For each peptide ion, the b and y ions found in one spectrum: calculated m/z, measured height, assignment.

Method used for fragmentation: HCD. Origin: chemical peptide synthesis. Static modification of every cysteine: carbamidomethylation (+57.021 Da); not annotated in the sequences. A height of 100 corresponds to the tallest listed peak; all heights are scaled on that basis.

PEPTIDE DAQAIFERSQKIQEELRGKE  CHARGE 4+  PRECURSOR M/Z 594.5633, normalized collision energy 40
mz:148.060 intensity:74 label:y1
mz:187.071 intensity:80 label:b2
mz:276.155 intensity:9 label:y2
mz:301.685 intensity:7 label:y5^2
mz:315.130 intensity:36 label:b3
mz:333.177 intensity:8 label:y3
mz:386.167 intensity:21 label:b4
mz:489.278 intensity:9 label:y4
mz:494.757 intensity:8 label:y8^2
mz:534.297 intensity:14 label:y13^3
mz:551.299 intensity:13 label:y9^2
mz:577.311 intensity:22 label:y14^3
mz:602.362 intensity:47 label:y5
mz:615.346 intensity:23 label:y10^2
mz:626.334 intensity:48 label:y15^3
mz:664.029 intensity:47 label:y16^3
mz:687.708 intensity:58 label:y17^3
mz:730.394 intensity:8 label:y18^3
mz:731.405 intensity:49 label:y6
mz:800.942 intensity:7 label:y13^2
mz:860.447 intensity:85 label:y7
mz:865.463 intensity:38 label:y14^2
mz:938.997 intensity:85 label:y15^2
mz:988.506 intensity:100 label:y8
mz:995.539 intensity:25 label:y16^2
mz:1031.058 intensity:7 label:y17^2
mz:1101.590 intensity:31 label:y9

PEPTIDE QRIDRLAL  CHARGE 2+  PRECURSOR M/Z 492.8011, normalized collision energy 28
mz:132.102 intensity:63 label:y1
mz:203.139 intensity:37 label:y2
mz:285.167 intensity:22 label:b2
mz:335.193 intensity:78 label:b5^2
mz:391.735 intensity:19 label:b6^2
mz:427.254 intensity:100 label:b7^2
mz:428.772 intensity:11 label:y7^2
mz:472.324 intensity:85 label:y4
mz:513.278 intensity:72 label:b4
mz:587.351 intensity:31 label:y5
mz:700.435 intensity:71 label:y6

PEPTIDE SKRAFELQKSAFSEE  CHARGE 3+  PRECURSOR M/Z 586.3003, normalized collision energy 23
mz:148.060 intensity:87 label:y1
mz:277.103 intensity:11 label:y2
mz:360.195 intensity:5 label:b6^2
mz:364.135 intensity:11 label:y3
mz:416.737 intensity:12 label:b7^2
mz:480.767 intensity:9 label:b8^2
mz:511.203 intensity:3 label:y4
mz:519.759 intensity:3 label:y9^2
mz:544.814 intensity:7 label:b9^2
mz:588.330 intensity:4 label:b10^2
mz:590.341 intensity:2 label:b5
mz:623.849 intensity:11 label:b11^2
mz:669.273 intensity:1 label:y6
mz:697.383 intensity:35 label:b12^2
mz:719.383 intensity:4 label:b6
mz:740.899 intensity:41 label:b13^2
mz:805.420 intensity:100 label:b14^2
mz:832.468 intensity:2 label:b7
mz:925.426 intensity:3 label:y8
mz:960.526 intensity:3 label:b8

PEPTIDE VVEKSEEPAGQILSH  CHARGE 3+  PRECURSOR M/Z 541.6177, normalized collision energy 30
mz:156.077 intensity:47 label:y1
mz:199.144 intensity:48 label:b2
mz:243.109 intensity:66 label:y2
mz:299.171 intensity:11 label:y5^2
mz:328.187 intensity:6 label:b3
mz:356.193 intensity:59 label:y3
mz:401.203 intensity:13 label:b7^2
mz:411.727 intensity:85 label:y8^2
mz:449.729 intensity:29 label:b8^2
mz:456.282 intensity:6 label:b4
mz:469.277 intensity:44 label:y4
mz:597.336 intensity:13 label:y5
mz:648.333 intensity:11 label:y12^2
mz:654.357 intensity:100 label:y6
mz:672.356 intensity:16 label:b6
mz:690.872 intensity:9 label:b13^2
mz:712.854 intensity:36 label:y13^2
mz:725.394 intensity:42 label:y7
mz:762.389 intensity:21 label:y14^2
mz:801.399 intensity:93 label:b7
mz:822.447 intensity:48 label:y8
mz:951.489 intensity:8 label:y9
mz:969.489 intensity:9 label:b9
mz:1026.510 intensity:8 label:b10
mz:1154.569 intensity:7 label:b11

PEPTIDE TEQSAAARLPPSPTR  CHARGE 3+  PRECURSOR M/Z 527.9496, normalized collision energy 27
mz:231.098 intensity:22 label:b2
mz:327.682 intensity:8 label:y6^2
mz:359.156 intensity:5 label:b3
mz:408.204 intensity:3 label:b8^2
mz:446.188 intensity:1 label:b4
mz:462.275 intensity:1 label:y8^2
mz:464.746 intensity:3 label:b9^2
mz:497.793 intensity:4 label:y9^2
mz:513.272 intensity:1 label:b10^2
mz:533.312 intensity:12 label:y10^2
mz:557.304 intensity:10 label:y5
mz:568.830 intensity:16 label:y11^2
mz:612.346 intensity:50 label:y12^2
mz:654.357 intensity:8 label:y6
mz:676.376 intensity:100 label:y13^2
mz:740.897 intensity:6 label:y14^2
mz:767.441 intensity:1 label:y7
mz:815.401 intensity:1 label:b8
mz:928.485 intensity:4 label:b9

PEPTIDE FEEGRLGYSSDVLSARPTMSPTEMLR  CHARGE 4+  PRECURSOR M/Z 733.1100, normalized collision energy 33
mz:175.119 intensity:24 label:y1
mz:277.118 intensity:38 label:b2
mz:288.203 intensity:2 label:y2
mz:310.145 intensity:2 label:b5^2
mz:373.697 intensity:9 label:y6^2
mz:406.161 intensity:2 label:b3
mz:419.243 intensity:13 label:y3
mz:548.286 intensity:7 label:y4
mz:581.783 intensity:1 label:y10^2
mz:619.283 intensity:8 label:b5
mz:621.275 intensity:8 label:b11^2
mz:649.334 intensity:10 label:y5
mz:659.834 intensity:3 label:y11^2
mz:695.352 intensity:13 label:y12^2
mz:714.350 intensity:2 label:y19^3
mz:727.352 intensity:1 label:b13^2
mz:732.367 intensity:3 label:b6
mz:738.869 intensity:88 label:y13^2
mz:746.387 intensity:22 label:y6
mz:789.389 intensity:11 label:b7
mz:795.411 intensity:100 label:y14^2
mz:833.419 intensity:9 label:y7
mz:842.093 intensity:21 label:y23^3
mz:844.945 intensity:44 label:y15^2
mz:884.437 intensity:2 label:b16^2
mz:885.107 intensity:79 label:y24^3
mz:902.458 intensity:24 label:y16^2
mz:928.121 intensity:29 label:y25^3
mz:945.974 intensity:17 label:y17^2
mz:952.452 intensity:13 label:b8
mz:964.459 intensity:3 label:y8
mz:983.487 intensity:2 label:b18^2
mz:989.490 intensity:12 label:y18^2
mz:1039.484 intensity:4 label:b9
mz:1065.507 intensity:4 label:y9
mz:1071.022 intensity:2 label:y19^2
mz:1092.523 intensity:3 label:b20^2
mz:1099.533 intensity:7 label:y20^2
mz:1126.516 intensity:3 label:b10
mz:1156.075 intensity:2 label:y21^2
mz:1162.559 intensity:22 label:y10
mz:1241.543 intensity:30 label:b11
mz:1340.612 intensity:6 label:b12

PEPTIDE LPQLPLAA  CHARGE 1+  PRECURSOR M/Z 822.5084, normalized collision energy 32
mz:211.144 intensity:33 label:b2
mz:274.176 intensity:3 label:y3
mz:339.203 intensity:100 label:b3
mz:371.229 intensity:46 label:y4
mz:452.287 intensity:53 label:b4
mz:484.313 intensity:11 label:y5
mz:549.340 intensity:8 label:b5
mz:662.424 intensity:7 label:b6
mz:709.424 intensity:9 label:y7
mz:733.461 intensity:9 label:b7

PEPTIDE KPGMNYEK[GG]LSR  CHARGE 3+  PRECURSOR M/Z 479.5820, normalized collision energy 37
mz:175.119 intensity:44 label:y1
mz:226.155 intensity:11 label:b2
mz:262.151 intensity:61 label:y2
mz:283.176 intensity:3 label:b3
mz:309.190 intensity:4 label:y4^2
mz:375.235 intensity:100 label:y3
mz:414.217 intensity:9 label:b4
mz:455.243 intensity:6 label:y6^2
mz:528.260 intensity:38 label:b5
mz:577.785 intensity:2 label:y8^2
mz:617.373 intensity:76 label:y4
mz:654.822 intensity:4 label:y10^2
mz:691.323 intensity:21 label:b6
mz:746.416 intensity:39 label:y5
mz:820.366 intensity:18 label:b7
mz:909.479 intensity:19 label:y6
mz:1023.522 intensity:14 label:y7
mz:1154.562 intensity:12 label:y8
mz:1211.584 intensity:13 label:y9

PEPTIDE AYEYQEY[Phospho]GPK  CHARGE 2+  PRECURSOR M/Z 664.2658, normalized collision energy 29
mz:147.113 intensity:4 label:y1
mz:235.108 intensity:69 label:b2
mz:244.166 intensity:5 label:y2
mz:301.187 intensity:17 label:y3
mz:364.150 intensity:28 label:b3
mz:401.163 intensity:5 label:y6^2
mz:482.694 intensity:10 label:y7^2
mz:527.214 intensity:3 label:b4
mz:544.217 intensity:22 label:y4
mz:547.216 intensity:3 label:y8^2
mz:628.747 intensity:8 label:y9^2
mz:673.259 intensity:31 label:y5
mz:801.318 intensity:11 label:y6
mz:964.381 intensity:100 label:y7
mz:1093.424 intensity:58 label:y8
mz:1256.487 intensity:2 label:y9

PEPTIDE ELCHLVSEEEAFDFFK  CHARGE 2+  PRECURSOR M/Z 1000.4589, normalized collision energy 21
mz:294.181 intensity:24 label:y2
mz:441.250 intensity:31 label:y3
mz:540.224 intensity:23 label:b4
mz:556.277 intensity:19 label:y4
mz:653.308 intensity:51 label:b5
mz:703.345 intensity:16 label:y5
mz:752.376 intensity:91 label:b6
mz:774.382 intensity:13 label:y6
mz:780.338 intensity:12 label:b13^2
mz:799.380 intensity:26 label:y13^2
mz:839.408 intensity:11 label:b7
mz:879.396 intensity:76 label:y14^2
mz:927.406 intensity:23 label:b15^2
mz:935.938 intensity:27 label:y15^2
mz:968.451 intensity:25 label:b8
mz:1032.467 intensity:18 label:y8
mz:1226.536 intensity:12 label:b10
mz:1248.542 intensity:100 label:y10
mz:1297.573 intensity:16 label:b11
mz:1347.610 intensity:73 label:y11
mz:1444.641 intensity:20 label:b12
mz:1460.694 intensity:35 label:y12
mz:1559.668 intensity:19 label:b13
mz:1597.753 intensity:13 label:y13
mz:1706.737 intensity:13 label:b14

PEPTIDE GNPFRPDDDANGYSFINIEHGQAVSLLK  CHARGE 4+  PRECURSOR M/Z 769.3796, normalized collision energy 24
mz:147.113 intensity:2 label:y1
mz:172.072 intensity:23 label:b2
mz:260.197 intensity:2 label:y2
mz:460.313 intensity:3 label:y4
mz:476.782 intensity:3 label:y9^2
mz:523.631 intensity:3 label:y14^3
mz:541.304 intensity:2 label:y10^2
mz:543.236 intensity:18 label:b10^2
mz:572.294 intensity:2 label:b5
mz:597.846 intensity:4 label:y11^2
mz:600.257 intensity:10 label:b11^2
mz:606.996 intensity:3 label:y16^3
mz:628.768 intensity:18 label:b12^2
mz:654.867 intensity:18 label:y12^2
mz:710.300 intensity:11 label:b13^2
mz:711.409 intensity:27 label:y13^2
mz:753.816 intensity:4 label:b14^2
mz:784.374 intensity:1 label:b7
mz:784.943 intensity:31 label:y14^2
mz:815.499 intensity:4 label:y8
mz:828.459 intensity:100 label:y15^2
mz:835.075 intensity:2 label:y23^3
mz:909.991 intensity:22 label:y16^2
mz:936.131 intensity:4 label:y25^3
mz:938.502 intensity:32 label:y17^2
mz:952.557 intensity:4 label:y9
mz:968.482 intensity:49 label:y26^3
mz:995.523 intensity:15 label:y18^2
mz:1014.428 intensity:5 label:b9
mz:1081.600 intensity:3 label:y10
mz:1085.465 intensity:15 label:b10
mz:1146.069 intensity:2 label:y21^2
mz:1199.508 intensity:2 label:b11
mz:1256.529 intensity:5 label:b12
mz:1308.727 intensity:2 label:y12